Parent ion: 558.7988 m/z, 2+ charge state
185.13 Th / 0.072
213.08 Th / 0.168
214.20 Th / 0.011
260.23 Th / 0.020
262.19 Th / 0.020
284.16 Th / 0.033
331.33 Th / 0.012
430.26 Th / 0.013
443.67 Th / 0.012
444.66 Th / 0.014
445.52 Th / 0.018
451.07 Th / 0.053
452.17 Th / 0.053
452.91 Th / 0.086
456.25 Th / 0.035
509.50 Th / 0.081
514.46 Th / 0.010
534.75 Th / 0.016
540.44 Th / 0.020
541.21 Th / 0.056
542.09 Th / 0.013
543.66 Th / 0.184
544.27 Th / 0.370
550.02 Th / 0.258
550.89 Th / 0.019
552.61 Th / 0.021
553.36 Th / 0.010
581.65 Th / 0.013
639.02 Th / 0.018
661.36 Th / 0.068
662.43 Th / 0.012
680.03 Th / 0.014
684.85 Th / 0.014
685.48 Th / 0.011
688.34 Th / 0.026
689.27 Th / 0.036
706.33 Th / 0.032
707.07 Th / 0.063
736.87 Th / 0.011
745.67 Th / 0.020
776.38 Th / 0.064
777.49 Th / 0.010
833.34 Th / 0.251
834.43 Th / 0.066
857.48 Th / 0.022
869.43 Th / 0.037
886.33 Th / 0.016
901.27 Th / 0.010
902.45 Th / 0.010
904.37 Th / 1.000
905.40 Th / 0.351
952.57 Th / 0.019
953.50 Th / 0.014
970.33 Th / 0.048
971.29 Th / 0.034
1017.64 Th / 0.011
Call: VLAGDTDNALK (99%)
Mods: none; Formula: C47H81N13O18; Monoisotopic mass: 1115.5823 Da; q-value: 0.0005; Organism: Butyrivibrio fibrisolvens; Measured neutral mass: 1115.583 Da
Peak annotations: a2 (185.13), b2 (213.08), b3 (284.16), y9^2 (452.91), b5 (456.25), y10^2 (509.50), prec-H2O^2 (550.02), y6 (661.36), y6 13C (662.43), y7 (776.38), y7 13C (777.49), y8 (833.34), y8 13C (834.43), b9 (857.48), y9 (904.37), y9 13C (905.40), b10 (970.33), b10 13C (971.29)

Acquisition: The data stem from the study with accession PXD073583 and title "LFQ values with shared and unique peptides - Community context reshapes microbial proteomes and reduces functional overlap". Recorded for this sample: medium: YCFA medium. Cleavage enzyme: trypsin. Fragmentation mode: CID. Fragment tolerance: 0.5 m/z.